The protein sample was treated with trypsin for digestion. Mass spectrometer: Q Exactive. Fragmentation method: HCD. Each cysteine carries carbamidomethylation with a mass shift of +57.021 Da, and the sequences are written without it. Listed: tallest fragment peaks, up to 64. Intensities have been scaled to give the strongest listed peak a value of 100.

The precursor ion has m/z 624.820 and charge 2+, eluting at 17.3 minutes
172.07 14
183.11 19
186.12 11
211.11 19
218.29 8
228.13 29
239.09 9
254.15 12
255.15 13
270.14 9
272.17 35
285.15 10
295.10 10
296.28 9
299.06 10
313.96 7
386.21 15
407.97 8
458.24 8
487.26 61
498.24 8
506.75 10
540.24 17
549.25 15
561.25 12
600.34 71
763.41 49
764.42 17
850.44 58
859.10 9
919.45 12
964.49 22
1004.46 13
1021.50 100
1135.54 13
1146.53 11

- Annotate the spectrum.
  272.17 y2 | 386.21 y3 | 487.26 y4 | 600.34 y5 | 763.41 y6 | 850.44 y7 | 964.49 y8 | 1021.50 y9 | 1135.54 y10 | 228.13 b2 | 285.15 b3 | 255.15 y2-NH3 | 1004.46 y9-NH3 | 211.11 b2-NH3 | 172.07 int. NG

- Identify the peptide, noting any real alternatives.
  LNGNSYITNPR
Confidence in the match: 99%